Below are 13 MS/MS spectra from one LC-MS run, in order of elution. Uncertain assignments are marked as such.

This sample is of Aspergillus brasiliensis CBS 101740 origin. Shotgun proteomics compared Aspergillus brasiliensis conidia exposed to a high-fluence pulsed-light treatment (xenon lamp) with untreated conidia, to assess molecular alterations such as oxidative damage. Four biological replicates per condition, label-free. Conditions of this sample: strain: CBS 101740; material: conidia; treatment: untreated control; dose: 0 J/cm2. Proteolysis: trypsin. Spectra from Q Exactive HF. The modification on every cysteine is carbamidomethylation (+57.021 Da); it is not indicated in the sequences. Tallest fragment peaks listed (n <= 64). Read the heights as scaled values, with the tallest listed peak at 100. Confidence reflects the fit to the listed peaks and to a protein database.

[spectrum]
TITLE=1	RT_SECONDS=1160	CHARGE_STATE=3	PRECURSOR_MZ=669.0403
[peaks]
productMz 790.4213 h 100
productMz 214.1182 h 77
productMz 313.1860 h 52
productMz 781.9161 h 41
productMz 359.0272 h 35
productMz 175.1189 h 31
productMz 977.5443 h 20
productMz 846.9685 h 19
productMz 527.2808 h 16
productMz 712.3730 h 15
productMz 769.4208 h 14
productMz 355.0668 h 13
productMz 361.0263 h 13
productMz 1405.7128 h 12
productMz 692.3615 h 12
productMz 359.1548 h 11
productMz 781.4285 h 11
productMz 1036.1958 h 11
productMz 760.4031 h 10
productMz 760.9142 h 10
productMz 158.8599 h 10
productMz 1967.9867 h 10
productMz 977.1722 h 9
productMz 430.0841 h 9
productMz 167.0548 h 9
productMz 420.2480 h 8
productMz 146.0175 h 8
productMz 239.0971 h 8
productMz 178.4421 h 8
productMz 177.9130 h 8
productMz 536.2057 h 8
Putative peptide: VNVIPVSQQQAQERPRR
Conf.: 0.90
Elemental formula: C84H145N31O26 | Measured neutral mass: 2004.099 Da
Fragment ions:
- y(1), 175.1189
- y(11)(2+), 692.3615
- y(13)(2+), 790.4213
- y(14)(2+), 846.9685
- b(2), 214.1182
- b(3), 313.1860
- y(13)-17(2+), 781.9161

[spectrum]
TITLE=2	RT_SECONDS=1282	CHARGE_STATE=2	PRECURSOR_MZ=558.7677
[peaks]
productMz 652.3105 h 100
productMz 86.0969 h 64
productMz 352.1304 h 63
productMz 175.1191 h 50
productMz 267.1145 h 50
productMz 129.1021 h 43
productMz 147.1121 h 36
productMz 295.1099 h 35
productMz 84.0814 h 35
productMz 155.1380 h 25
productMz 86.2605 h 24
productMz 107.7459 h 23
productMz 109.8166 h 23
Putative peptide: MYGIPENHR
Conf.: 0.95
Elemental formula: C48H73N15O14S | Measured neutral mass: 1115.521 Da
Fragment ions:
- y(1), 175.1191
- y(5), 652.3105
- b(2), 295.1099
- b(3), 352.1304
- a(2), 267.1145
- immonium L/I, 86.0969

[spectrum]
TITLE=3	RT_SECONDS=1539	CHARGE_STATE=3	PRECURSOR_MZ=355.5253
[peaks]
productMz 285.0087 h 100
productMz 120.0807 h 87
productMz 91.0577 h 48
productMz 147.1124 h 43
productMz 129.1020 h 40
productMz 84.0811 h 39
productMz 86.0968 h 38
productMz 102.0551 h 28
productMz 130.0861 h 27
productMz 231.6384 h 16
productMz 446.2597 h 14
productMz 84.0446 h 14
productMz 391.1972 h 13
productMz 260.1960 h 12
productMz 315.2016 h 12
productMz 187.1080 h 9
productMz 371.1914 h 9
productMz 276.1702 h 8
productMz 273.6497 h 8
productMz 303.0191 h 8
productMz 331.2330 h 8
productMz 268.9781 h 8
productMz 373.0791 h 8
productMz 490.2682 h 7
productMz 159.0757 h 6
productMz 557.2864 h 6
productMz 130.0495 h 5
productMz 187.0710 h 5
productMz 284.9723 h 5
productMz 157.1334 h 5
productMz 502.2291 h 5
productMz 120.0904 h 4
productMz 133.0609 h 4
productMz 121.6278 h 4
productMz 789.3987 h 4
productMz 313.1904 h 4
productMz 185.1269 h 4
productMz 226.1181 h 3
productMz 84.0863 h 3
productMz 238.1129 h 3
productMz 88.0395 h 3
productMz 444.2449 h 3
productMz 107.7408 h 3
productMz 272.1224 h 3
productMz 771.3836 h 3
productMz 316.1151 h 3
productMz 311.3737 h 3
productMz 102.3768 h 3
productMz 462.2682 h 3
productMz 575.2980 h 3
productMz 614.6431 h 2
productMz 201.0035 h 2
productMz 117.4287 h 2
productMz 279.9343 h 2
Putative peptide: FKDVEDAIK
Conf.: 0.99
Elemental formula: C48H77N11O16 | Measured neutral mass: 1063.554 Da
Fragment ions:
- y(1), 147.1124
- y(2), 260.1960
- y(3), 331.2330
- y(4), 446.2597
- y(5), 575.2980
- y(7), 789.3987
- b(2), 276.1702
- b(3), 391.1972
- b(4), 490.2682
- y(1)-18, 129.1020
- y(1)-17, 130.0861
- y(5)-18, 557.2864
- y(7)-18, 771.3836
- a(4), 462.2682
- int. EDA, 316.1151
- immonium E-18, 84.0446
- immonium K-17, 84.0811
- immonium L/I, 86.0968
- immonium D, 88.0395
- immonium E, 102.0551
- immonium F, 120.0807

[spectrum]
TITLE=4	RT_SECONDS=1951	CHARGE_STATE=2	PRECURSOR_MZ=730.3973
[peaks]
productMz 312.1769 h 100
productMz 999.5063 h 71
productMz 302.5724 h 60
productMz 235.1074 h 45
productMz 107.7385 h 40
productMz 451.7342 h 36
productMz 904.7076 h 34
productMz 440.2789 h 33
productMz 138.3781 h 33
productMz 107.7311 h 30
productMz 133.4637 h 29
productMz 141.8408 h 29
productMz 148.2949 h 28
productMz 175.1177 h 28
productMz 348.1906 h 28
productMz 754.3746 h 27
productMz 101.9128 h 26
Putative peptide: YAILPHAGPLDHR
Conf.: 0.99
Elemental formula: C67H102N20O17 | Measured neutral mass: 1458.780 Da
Fragment ions:
- y(1), 175.1177
- y(2), 312.1769
- y(8)(2+), 451.7342
- y(9), 999.5063
- b(2), 235.1074
- b(3), 348.1906

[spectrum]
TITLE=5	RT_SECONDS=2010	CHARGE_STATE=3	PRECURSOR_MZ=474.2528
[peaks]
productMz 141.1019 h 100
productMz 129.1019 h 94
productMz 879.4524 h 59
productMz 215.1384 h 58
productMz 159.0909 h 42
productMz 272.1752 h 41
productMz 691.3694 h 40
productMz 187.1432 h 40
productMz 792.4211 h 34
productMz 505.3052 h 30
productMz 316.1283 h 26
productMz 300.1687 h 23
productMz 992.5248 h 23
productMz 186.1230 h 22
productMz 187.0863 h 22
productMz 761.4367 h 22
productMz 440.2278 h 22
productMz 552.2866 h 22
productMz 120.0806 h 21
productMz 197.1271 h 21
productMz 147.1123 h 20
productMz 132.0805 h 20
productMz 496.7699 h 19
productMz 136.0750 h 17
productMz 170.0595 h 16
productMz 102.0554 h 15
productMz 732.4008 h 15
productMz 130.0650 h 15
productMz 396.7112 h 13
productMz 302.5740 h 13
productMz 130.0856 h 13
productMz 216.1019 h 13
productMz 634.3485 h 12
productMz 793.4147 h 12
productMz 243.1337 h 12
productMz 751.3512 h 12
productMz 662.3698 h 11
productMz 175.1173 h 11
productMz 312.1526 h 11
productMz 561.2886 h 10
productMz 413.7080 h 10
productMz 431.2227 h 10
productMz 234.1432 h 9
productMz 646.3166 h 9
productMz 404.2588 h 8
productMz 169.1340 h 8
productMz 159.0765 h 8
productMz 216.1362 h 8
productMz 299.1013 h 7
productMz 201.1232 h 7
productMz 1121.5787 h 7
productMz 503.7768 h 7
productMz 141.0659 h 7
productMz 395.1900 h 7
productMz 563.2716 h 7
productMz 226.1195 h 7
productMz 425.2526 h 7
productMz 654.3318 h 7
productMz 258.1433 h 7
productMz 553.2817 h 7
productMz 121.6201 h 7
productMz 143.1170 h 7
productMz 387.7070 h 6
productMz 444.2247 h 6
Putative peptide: LWELSTGETTRK
Conf.: 0.99
Elemental formula: C62H101N17O21 | Measured neutral mass: 1419.737 Da
Fragment ions:
- y(1), 147.1123
- y(3), 404.2588
- y(4), 505.3052
- y(5), 634.3485
- y(6), 691.3694
- y(7), 792.4211
- y(7)(2+), 396.7112
- y(8), 879.4524
- y(8)(2+), 440.2278
- y(9), 992.5248
- y(9)(2+), 496.7699
- y(10), 1121.5787
- y(10)(2+), 561.2886
- y(11)(2+), 654.3318
- b(2), 300.1687
- y(1)-18, 129.1019
- y(1)-17, 130.0856
- y(7)-18(2+), 387.7070
- y(8)-18(2+), 431.2227
- y(10)-18(2+), 552.2866
- a(2), 272.1752
- immonium E, 102.0554
- immonium W, 159.0909

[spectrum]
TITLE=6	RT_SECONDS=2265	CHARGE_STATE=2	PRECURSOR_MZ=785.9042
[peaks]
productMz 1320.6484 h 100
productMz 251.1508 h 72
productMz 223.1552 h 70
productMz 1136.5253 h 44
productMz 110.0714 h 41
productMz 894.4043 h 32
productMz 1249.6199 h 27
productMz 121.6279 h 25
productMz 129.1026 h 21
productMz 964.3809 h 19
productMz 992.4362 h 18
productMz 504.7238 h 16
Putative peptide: HLALEIGQEYQNR
Conf.: 0.90
Elemental formula: C68H107N21O22 | Measured neutral mass: 1569.794 Da
Fragment ions:
- y(7), 894.4043
- y(9), 1136.5253
- y(10), 1249.6199
- y(11), 1320.6484
- b(2), 251.1508
- a(2), 223.1552
- immonium H, 110.0714

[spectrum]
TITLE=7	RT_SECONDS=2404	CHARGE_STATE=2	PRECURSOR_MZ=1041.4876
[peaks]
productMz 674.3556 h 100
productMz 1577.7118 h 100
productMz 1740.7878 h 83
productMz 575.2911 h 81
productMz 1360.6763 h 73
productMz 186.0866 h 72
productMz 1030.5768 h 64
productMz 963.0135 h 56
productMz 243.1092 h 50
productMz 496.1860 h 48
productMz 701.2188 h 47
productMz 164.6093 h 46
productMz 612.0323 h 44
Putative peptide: NAGVYGCSGDASAVVVGGGGTAR
Conf.: 0.90
Elemental formula: C84H136N28O32S | Measured neutral mass: 2080.961 Da
Fragment ions:
- y(7), 575.2911
- y(8), 674.3556
- y(12), 1030.5768
- y(16), 1360.6763
- y(18), 1577.7118
- y(19), 1740.7878
- b(2), 186.0866
- b(3), 243.1092

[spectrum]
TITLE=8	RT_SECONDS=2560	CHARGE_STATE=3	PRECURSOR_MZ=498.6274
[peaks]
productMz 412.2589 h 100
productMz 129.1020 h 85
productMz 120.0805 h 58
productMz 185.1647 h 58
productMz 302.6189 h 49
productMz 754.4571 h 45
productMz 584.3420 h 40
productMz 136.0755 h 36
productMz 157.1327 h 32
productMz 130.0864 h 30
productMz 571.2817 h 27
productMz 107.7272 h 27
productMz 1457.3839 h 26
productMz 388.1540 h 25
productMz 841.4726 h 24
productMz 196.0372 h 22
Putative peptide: VIAAAQVSGITAPPAK
Conf.: 0.90
Elemental formula: C67H116N18O20 | Measured neutral mass: 1492.860 Da
Fragment ions:
- y(4), 412.2589
- y(6), 584.3420
- y(8), 754.4571
- y(9), 841.4726
- y(1)-18, 129.1020
- y(1)-17, 130.0864
- a(2), 185.1647

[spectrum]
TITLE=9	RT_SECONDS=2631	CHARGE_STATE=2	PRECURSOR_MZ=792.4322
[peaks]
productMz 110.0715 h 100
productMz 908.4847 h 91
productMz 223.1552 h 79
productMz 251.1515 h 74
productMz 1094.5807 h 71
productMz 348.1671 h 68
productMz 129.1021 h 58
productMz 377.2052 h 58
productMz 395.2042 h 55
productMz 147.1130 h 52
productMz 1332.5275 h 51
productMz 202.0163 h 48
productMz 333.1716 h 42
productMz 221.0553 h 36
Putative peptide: LRNPEVAQWITEK
Conf.: 0.90
Elemental formula: C71H114N20O21 | Measured neutral mass: 1582.850 Da
Fragment ions:
- y(1), 147.1130
- y(3), 377.2052
- b(8), 908.4847
- b(9), 1094.5807
- y(1)-18, 129.1021

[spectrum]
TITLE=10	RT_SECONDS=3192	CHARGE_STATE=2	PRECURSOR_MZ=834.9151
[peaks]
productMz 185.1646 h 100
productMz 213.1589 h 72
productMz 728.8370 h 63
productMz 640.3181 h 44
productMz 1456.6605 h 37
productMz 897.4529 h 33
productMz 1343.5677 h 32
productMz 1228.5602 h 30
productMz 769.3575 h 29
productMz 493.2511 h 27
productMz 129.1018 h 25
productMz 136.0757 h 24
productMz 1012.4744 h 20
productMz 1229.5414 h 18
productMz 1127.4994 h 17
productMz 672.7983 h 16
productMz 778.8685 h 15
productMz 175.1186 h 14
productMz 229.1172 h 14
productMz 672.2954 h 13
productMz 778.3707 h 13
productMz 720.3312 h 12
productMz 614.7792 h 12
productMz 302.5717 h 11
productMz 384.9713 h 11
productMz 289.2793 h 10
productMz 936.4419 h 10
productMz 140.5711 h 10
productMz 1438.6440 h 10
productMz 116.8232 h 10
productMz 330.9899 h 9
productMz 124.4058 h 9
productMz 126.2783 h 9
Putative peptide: IVLDTDDKEFGGFGR
Conf.: 0.99
Elemental formula: C74H113N19O25 | Measured neutral mass: 1667.816 Da
Fragment ions:
- y(1), 175.1186
- y(5), 493.2511
- y(6), 640.3181
- y(7), 769.3575
- y(8), 897.4529
- y(9), 1012.4744
- y(10), 1127.4994
- y(11), 1228.5602
- y(11)(2+), 614.7792
- y(12), 1343.5677
- y(12)(2+), 672.2954
- y(13), 1456.6605
- y(13)(2+), 728.8370
- y(14)(2+), 778.3707
- b(2), 213.1589
- y(13)-18, 1438.6440
- y(13)-17(2+), 720.3312
- a(2), 185.1646
- int. LD, 229.1172
- y(12)(2+)+i, 672.7983
- y(14)(2+)+i, 778.8685

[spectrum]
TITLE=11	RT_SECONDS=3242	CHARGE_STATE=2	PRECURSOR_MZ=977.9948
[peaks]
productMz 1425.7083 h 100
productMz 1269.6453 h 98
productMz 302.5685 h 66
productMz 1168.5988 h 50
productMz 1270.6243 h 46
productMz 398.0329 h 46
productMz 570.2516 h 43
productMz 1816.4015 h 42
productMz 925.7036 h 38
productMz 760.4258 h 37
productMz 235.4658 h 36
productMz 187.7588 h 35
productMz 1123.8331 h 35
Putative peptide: QSSVQGVTGGSLTTFSVSGR
Conf.: 0.60
Measured neutral mass: 1953.975 Da
Fragment ions:
- y(12), 1168.5988
- y(13), 1269.6453
- y(15), 1425.7083
- b(6)-17, 570.2516

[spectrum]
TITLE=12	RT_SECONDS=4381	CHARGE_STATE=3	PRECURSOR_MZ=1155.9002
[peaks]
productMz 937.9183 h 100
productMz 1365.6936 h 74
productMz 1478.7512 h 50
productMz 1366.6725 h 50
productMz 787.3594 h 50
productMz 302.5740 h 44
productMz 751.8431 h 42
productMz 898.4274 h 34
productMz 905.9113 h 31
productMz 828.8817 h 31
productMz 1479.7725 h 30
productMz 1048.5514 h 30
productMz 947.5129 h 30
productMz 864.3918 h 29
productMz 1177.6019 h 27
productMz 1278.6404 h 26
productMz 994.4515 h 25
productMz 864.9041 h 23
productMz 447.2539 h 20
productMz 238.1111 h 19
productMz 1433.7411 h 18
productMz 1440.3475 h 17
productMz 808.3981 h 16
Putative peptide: RGETHM(+15.99)AVSM(+15.99)LQEATAEILSTETSATQLSAAAK
Conf.: 0.90
Elemental formula: C142H241N41O55S2 | Measured neutral mass: 3464.679 Da
Fragment ions:
- y(5), 447.2539
- y(10), 947.5129
- y(11), 1048.5514
- y(12), 1177.6019
- y(13), 1278.6404
- y(14), 1365.6936
- y(15), 1478.7512
- b(8), 898.4274
- b(13)(2+), 751.8431
- b(14)(2+), 787.3594
- b(17)(2+), 937.9183
- b(18)(2+), 994.4515
- b(15)-18(2+), 828.8817
- b(16)-18(2+), 864.3918
- b(16)-17(2+), 864.9041

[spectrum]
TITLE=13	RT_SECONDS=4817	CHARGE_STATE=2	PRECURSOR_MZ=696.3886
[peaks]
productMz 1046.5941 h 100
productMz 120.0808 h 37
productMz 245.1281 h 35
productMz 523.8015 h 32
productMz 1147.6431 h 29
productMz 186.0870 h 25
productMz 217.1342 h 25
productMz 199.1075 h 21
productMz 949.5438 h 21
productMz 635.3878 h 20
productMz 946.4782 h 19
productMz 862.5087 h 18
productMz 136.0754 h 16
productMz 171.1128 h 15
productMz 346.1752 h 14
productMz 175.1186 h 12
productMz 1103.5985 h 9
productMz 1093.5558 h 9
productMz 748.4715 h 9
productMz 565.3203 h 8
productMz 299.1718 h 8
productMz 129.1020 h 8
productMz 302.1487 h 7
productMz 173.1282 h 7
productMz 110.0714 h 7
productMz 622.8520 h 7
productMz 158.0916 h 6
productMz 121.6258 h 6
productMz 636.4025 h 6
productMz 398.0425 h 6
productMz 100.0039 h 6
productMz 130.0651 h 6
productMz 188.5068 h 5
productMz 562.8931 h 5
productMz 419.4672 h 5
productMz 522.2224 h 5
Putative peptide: FPTPSNLSFLLR
Conf.: 0.99
Elemental formula: C66H102N16O17 | Measured neutral mass: 1390.763 Da
Fragment ions:
- y(1), 175.1186
- y(5), 635.3878
- y(6), 748.4715
- y(7), 862.5087
- y(8), 949.5438
- y(9), 1046.5941
- y(9)(2+), 523.8015
- y(10), 1147.6431
- y(11)(2+), 622.8520
- b(2), 245.1281
- b(3), 346.1752
- y(1)-17, 158.0916
- y(10)-18(2+), 565.3203
- a(2), 217.1342
- int. PT-28, 171.1128
- int. PT, 199.1075
- immonium F, 120.0808